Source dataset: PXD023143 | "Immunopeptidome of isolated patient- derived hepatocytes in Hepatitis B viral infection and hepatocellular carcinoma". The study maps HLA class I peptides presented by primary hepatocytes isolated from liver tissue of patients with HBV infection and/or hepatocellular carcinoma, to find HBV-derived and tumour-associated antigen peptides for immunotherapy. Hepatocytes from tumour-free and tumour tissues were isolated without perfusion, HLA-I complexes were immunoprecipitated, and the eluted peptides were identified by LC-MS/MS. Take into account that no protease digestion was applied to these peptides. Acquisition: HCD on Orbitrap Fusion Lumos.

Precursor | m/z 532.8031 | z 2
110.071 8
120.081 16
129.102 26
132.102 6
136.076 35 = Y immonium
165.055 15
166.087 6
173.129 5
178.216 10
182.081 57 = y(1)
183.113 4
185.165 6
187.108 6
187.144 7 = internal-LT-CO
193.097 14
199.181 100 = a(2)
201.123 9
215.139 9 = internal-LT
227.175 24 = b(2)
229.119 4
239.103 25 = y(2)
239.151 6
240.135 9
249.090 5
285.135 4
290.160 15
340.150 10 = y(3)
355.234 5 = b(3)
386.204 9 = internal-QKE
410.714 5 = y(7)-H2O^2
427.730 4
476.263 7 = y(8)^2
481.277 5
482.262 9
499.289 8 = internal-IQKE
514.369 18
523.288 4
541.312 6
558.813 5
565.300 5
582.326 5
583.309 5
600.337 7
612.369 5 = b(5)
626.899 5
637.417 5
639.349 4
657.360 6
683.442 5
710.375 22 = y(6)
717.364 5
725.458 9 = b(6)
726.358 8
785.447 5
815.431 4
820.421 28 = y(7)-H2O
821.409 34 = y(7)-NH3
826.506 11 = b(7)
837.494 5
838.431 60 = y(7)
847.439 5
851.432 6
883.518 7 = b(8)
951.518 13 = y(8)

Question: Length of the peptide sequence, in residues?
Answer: The peptide has 9 residues.

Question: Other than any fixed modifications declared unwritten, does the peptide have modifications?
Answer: Nope.

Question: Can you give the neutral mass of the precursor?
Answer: By the relation M = (m/z − 1.00728) × 2, M is 1063.592 Da.

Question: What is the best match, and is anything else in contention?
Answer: LIQKELTGY (prob. 0.99)

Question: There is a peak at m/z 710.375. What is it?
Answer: What appears at m/z 710.375 is y(6), namely the last 6 residues (KELTGY), charge 1+.

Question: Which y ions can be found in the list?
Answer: y1, y2, y3, y6, y7 and y8.

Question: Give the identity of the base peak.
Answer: mz=199.181; ion=a(2); description=the first 2 residues (LI), charge 1+, minus CO

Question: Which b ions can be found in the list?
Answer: b2, b3, b5, b6, b7 and b8.